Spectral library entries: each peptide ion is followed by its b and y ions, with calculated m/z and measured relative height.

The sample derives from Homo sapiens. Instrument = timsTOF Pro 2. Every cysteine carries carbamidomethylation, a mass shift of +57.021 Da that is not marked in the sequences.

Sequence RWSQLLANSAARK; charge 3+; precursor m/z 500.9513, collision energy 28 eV
1. 671.36 Th, 100 [b5]
2. 717.40 Th, 68 [y7]
3. 646.36 Th, 48 [y6]
4. 558.28 Th, 38 [b4]
5. 445.29 Th, 29 [y4]
6. 784.45 Th, 26 [b6]
7. 532.32 Th, 23 [y5]
8. 392.73 Th, 22 [b6^2]
9. 430.22 Th, 18 [b3]
10. 830.48 Th, 17 [y8]
11. 855.48 Th, 14 [b7]
12. 359.20 Th, 13 [y7^2]
13. 336.18 Th, 13 [b5^2]
14. 528.78 Th, 12 [b9^2]
15. 323.69 Th, 12 [y6^2]
16. 279.64 Th, 12 [b4^2]
17. 428.25 Th, 12 [b7^2]
18. 303.21 Th, 12 [y2]
19. 472.29 Th, 12 [y9^2]
20. 266.66 Th, 9 [y5^2]
21. 969.53 Th, 9 [b8]
22. 415.75 Th, 9 [y8^2]
23. 343.19 Th, 8 [b2]
24. 943.57 Th, 7 [y9]
25. 677.87 Th, 6 [b12^2]
26. 374.25 Th, 6 [y3]
27. 1056.56 Th, 1 [b9]

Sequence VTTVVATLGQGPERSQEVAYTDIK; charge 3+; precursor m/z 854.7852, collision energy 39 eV
1. 476.27 Th, 100 [y4]
2. 1131.09 Th, 84 [y21^2]
3. 889.44 Th, 77 [y16^2]
4. 500.31 Th, 73 [b5]
5. 401.24 Th, 71 [b4]
6. 860.93 Th, 66 [y15^2]
7. 1081.56 Th, 61 [y20^2]
8. 1181.62 Th, 55 [y22^2]
9. 796.90 Th, 52 [y14^2]
10. 877.46 Th, 49 [b17^2]
11. 996.51 Th, 48 [y18^2]
12. 768.39 Th, 47 [y13^2]
13. 1153.57 Th, 45 [y10]
14. 1032.02 Th, 41 [y19^2]
15. 938.48 Th, 39 [y8]
16. 945.98 Th, 39 [y17^2]
17. 842.50 Th, 38 [b9]
18. 571.34 Th, 34 [b6]
19. 672.39 Th, 32 [b7]
20. 1409.77 Th, 31 [b14]
21. 1027.58 Th, 24 [b11]

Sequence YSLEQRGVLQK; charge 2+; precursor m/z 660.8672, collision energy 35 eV
1. 251.10 Th, 100 [b2]
2. 275.17 Th, 89 [y2]
3. 364.19 Th, 85 [b3]
4. 388.26 Th, 69 [y3]
5. 1046.56 Th, 68 [b9]
6. 957.55 Th, 64 [y8]
7. 933.48 Th, 51 [b8]
8. 834.41 Th, 43 [b7]
9. 777.39 Th, 41 [b6]
10. 1174.62 Th, 36 [b10]

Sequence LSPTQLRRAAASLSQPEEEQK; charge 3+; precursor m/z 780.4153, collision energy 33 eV
1. 1033.04 Th, 100 [b19^2]
2. 683.40 Th, 89 [b13^2]
3. 968.52 Th, 87 [b18^2]
4. 533.26 Th, 86 [y4]
5. 759.35 Th, 83 [y6]
6. 790.95 Th, 81 [b15^2]
7. 903.99 Th, 70 [b17^2]
8. 275.17 Th, 55 [y2]

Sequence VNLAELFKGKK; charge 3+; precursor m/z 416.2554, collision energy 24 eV
1. 460.78 Th, 100 [y8^2]
2. 640.37 Th, 90 [b6]
3. 360.74 Th, 85 [y6^2]
4. 574.35 Th, 84 [y10^2]
5. 849.52 Th, 82 [y7]
6. 607.39 Th, 64 [y5]
7. 920.56 Th, 62 [y8]
8. 517.32 Th, 61 [y9^2]
9. 720.48 Th, 50 [y6]
10. 527.28 Th, 41 [b5]

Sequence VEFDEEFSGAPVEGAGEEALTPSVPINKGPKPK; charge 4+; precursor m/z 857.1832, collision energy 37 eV
1. 931.52 Th, 100 [y18^2]
2. 1060.07 Th, 88 [y21^2]
3. 738.45 Th, 85 [y14^2]
4. 681.91 Th, 78 [y13^2]
5. 526.33 Th, 75 [y5]
6. 903.01 Th, 72 [y17^2]
7. 773.97 Th, 70 [y15^2]
8. 489.81 Th, 68 [y9^2]
9. 491.21 Th, 65 [b4]
10. 768.47 Th, 62 [y7]
11. 967.04 Th, 61 [y19^2]
12. 620.26 Th, 61 [b5]
13. 1111.46 Th, 61 [b10]
14. 838.49 Th, 60 [y16^2]
15. 384.74 Th, 59 [y7^2]
16. 631.39 Th, 59 [y12^2]
17. 995.55 Th, 57 [y20^2]
18. 376.19 Th, 54 [b3]
19. 1222.16 Th, 53 [y25^2]
20. 1158.13 Th, 52 [y23^2]
21. 1436.62 Th, 47 [b13]
22. 896.37 Th, 41 [b7]
23. 983.40 Th, 41 [b8]
24. 1261.76 Th, 39 [y12]
25. 1208.51 Th, 33 [b11]
26. 978.61 Th, 23 [y9]
27. 749.30 Th, 22 [b6]
28. 1362.81 Th, 15 [y13]

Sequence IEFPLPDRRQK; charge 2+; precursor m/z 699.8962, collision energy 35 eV
1. 600.34 Th, 100 [b5]
2. 587.37 Th, 93 [y4]
3. 812.42 Th, 75 [b7]
4. 487.26 Th, 71 [b4]
5. 243.13 Th, 68 [b2]
6. 702.40 Th, 60 [y5]
7. 968.52 Th, 59 [b8]
8. 1009.59 Th, 51 [y8]
9. 799.45 Th, 46 [y6]

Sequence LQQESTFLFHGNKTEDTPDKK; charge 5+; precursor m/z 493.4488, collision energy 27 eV
1. 616.81 Th, 100 [y11^2]
2. 586.28 Th, 90 [b5]
3. 531.28 Th, 89 [y9^2]
4. 294.67 Th, 75 [y5^2]
5. 242.15 Th, 64 [b2]
6. 588.34 Th, 64 [y5]
7. 1061.55 Th, 58 [y9]
8. 275.21 Th, 44 [y2]
9. 487.29 Th, 44 [y4]
10. 703.36 Th, 44 [y6]
11. 758.87 Th, 41 [y13^2]
12. 687.33 Th, 39 [b6]
13. 499.25 Th, 32 [b4]
14. 832.40 Th, 31 [y7]
15. 816.41 Th, 20 [b14^2]
16. 834.40 Th, 19 [b7]

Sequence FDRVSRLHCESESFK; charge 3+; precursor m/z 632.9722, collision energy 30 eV
1. 294.18 Th, 100 [y2]
2. 758.85 Th, 93 [b12^2]
3. 419.20 Th, 92 [b3]
4. 875.90 Th, 85 [b14^2]
5. 381.21 Th, 70 [y3]
6. 802.37 Th, 48 [b13^2]
7. 886.36 Th, 34 [y7]
8. 694.33 Th, 10 [b11^2]

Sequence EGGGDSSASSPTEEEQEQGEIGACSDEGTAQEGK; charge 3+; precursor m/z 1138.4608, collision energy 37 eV
1. 933.39 Th, 100 [y18^2]
2. 711.81 Th, 52 [y14^2]
3. 748.27 Th, 43 [b9]
4. 835.31 Th, 39 [b10]
5. 1677.64 Th, 23 [b17]
6. 1252.51 Th, 18 [y12]

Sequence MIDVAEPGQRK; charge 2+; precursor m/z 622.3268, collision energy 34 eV
1. 585.35 Th, 100 [y5]
2. 785.43 Th, 51 [y7]
3. 360.16 Th, 48 [b3]
4. 999.52 Th, 36 [y9]
5. 245.13 Th, 31 [b2]
6. 884.49 Th, 29 [y8]
7. 714.39 Th, 27 [y6]
8. 1112.61 Th, 26 [y10]
9. 459.23 Th, 26 [b4]
10. 530.26 Th, 20 [b5]
11. 659.31 Th, 18 [b6]
12. 488.29 Th, 12 [y4]

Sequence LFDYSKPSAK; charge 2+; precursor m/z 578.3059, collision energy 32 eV
1. 895.45 Th, 100 [y8]
2. 402.23 Th, 64 [y4]
3. 780.43 Th, 51 [y7]
4. 376.19 Th, 47 [b3]
5. 261.16 Th, 37 [b2]
6. 617.36 Th, 30 [y6]
7. 1042.52 Th, 25 [y9]
8. 530.33 Th, 21 [y5]
9. 851.43 Th, 19 [b7]
10. 1009.50 Th, 15 [b9]

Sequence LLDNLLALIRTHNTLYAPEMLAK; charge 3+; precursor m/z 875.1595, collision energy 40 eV
1. 227.18 Th, 100 [b2]
2. 1028.07 Th, 86 [y18^2]
3. 744.44 Th, 79 [b13^2]
4. 682.41 Th, 74 [b6]
5. 694.36 Th, 70 [y12^2]
6. 936.01 Th, 64 [y16^2]
7. 1255.69 Th, 61 [y22^2]
8. 456.25 Th, 60 [b4]
9. 922.47 Th, 60 [y8]
10. 971.53 Th, 59 [y17^2]
11. 759.41 Th, 56 [y7]
12. 518.28 Th, 55 [y9^2]
13. 342.20 Th, 52 [b3]
14. 218.15 Th, 48 [y2]
15. 851.50 Th, 47 [b15^2]
16. 879.47 Th, 47 [y15^2]
17. 968.55 Th, 47 [b17^2]
18. 1199.15 Th, 47 [y21^2]
19. 866.53 Th, 44 [b8]
20. 1239.18 Th, 43 [b22^2]
21. 753.45 Th, 43 [b7]
22. 1141.64 Th, 38 [y20^2]
23. 1035.55 Th, 36 [y9]
24. 1236.77 Th, 32 [b11]
25. 569.33 Th, 29 [b5]
26. 1250.64 Th, 29 [y11]
27. 687.42 Th, 19 [b12^2]
28. 688.37 Th, 17 [y6]
29. 822.93 Th, 14 [y14^2]

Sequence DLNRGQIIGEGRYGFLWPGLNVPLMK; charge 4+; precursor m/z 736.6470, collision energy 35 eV
1. 484.78 Th, 100 [y9^2]
2. 895.47 Th, 88 [b16^2]
3. 988.51 Th, 71 [b17^2]
4. 989.02 Th, 53 [y17^2]
5. 1096.57 Th, 44 [b10]
6. 736.88 Th, 43 [b13^2]
7. 968.56 Th, 42 [y9]
8. 797.43 Th, 39 [b7]
9. 1017.54 Th, 38 [y18^2]
10. 1074.08 Th, 35 [y19^2]
11. 701.40 Th, 35 [y6]
12. 399.22 Th, 35 [b7^2]
13. 577.82 Th, 33 [y10^2]
14. 924.50 Th, 32 [y16^2]
15. 407.75 Th, 32 [y7^2]
16. 765.39 Th, 32 [b14^2]
17. 1228.65 Th, 32 [b22^2]
18. 1065.55 Th, 29 [b19^2]
19. 391.24 Th, 28 [y3]
20. 895.99 Th, 27 [y15^2]
21. 278.15 Th, 27 [y2]
22. 736.41 Th, 27 [y13^2]
23. 838.93 Th, 27 [b15^2]
24. 871.51 Th, 26 [y8]
25. 814.49 Th, 25 [y7]
26. 684.34 Th, 25 [b6]
27. 436.26 Th, 22 [y8^2]
28. 556.28 Th, 22 [b5]
29. 587.36 Th, 18 [y5]
30. 967.53 Th, 15 [b9]
31. 910.51 Th, 14 [b8]
32. 499.26 Th, 13 [b4]
33. 488.29 Th, 3 [y4]